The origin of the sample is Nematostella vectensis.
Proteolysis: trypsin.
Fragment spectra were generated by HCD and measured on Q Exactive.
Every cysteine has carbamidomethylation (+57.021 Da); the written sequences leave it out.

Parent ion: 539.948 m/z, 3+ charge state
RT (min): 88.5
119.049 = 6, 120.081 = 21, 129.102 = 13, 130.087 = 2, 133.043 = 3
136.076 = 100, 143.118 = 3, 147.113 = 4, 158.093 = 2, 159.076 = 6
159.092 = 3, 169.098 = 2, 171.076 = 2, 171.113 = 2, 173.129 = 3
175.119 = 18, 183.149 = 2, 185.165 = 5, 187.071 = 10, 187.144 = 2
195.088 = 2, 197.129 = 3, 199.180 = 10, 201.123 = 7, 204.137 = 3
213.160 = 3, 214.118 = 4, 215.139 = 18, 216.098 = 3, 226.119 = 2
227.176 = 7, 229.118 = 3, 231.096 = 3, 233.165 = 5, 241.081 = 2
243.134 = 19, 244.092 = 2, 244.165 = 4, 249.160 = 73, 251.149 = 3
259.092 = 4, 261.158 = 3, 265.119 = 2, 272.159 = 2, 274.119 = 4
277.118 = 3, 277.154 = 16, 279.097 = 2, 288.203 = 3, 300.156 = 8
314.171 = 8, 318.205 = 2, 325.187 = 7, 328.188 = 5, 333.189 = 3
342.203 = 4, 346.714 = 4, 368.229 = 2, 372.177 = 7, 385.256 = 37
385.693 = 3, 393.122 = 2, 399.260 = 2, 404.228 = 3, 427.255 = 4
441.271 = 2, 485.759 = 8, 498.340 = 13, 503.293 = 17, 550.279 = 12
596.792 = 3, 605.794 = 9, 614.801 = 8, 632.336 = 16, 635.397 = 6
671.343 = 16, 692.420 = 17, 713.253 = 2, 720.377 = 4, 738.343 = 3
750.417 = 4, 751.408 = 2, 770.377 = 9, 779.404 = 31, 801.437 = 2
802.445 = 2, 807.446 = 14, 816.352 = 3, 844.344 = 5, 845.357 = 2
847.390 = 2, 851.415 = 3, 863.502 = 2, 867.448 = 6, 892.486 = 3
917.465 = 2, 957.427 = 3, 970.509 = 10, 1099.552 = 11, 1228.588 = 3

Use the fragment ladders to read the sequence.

The precursor, m/z 539.948 with charge state 3+, has neutral mass 1616.822 Da.

y ladder as read from the C-terminus, with water plus a proton (19.018) as the base:
y1 175.119: +156.101 = R
y2 288.203: +113.084 = L/I
y3 385.256: +97.053 = P
y4 498.340: +113.084 = L/I
y5 635.397: +137.057 = H
y6 692.420: +57.023 = G
y7 807.446: +115.026 = D
y8 970.509: +163.063 = Y
y9 1099.552: +129.043 = E
y10 1228.588: +129.036 = E
Subtract the last y ion from the whole peptide (MH+): 389.24 = an unread stretch

Sequence with mass gaps: (389.24 Da)EEYDGHLPLR. L stands for leucine or isoleucine, which have the same mass.

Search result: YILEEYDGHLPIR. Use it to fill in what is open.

- YIL: calculated 389.231, observed 389.24
Peptide mass: 1616.820 Da (calculated).

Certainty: 0.99
Peaks accounted for:
136.08 → immonium Y
158.09 → y1-NH3
175.12 → y1
195.09 → int GH
199.18 → int IL-CO
215.14 → int LE-CO
227.18 → int IL
231.10 → int EE-CO
241.08 → int EE-H2O
243.13 → int LE
249.16 → a2
251.15 → int HL
259.09 → int EE
277.15 → b2
279.10 → int YD
288.20 → y2
318.21 → y5++
346.71 → y6++
368.23 → y3-NH3
372.18 → int LEE
385.26 → y3
404.23 → y7++
485.76 → y8++
498.34 → y4
550.28 → y9++
605.79 → y10-H2O++
614.80 → y10++
635.40 → y5
671.34 → y11++
692.42 → y6
807.45 → y7
970.51 → y8
1099.55 → y9
1228.59 → y10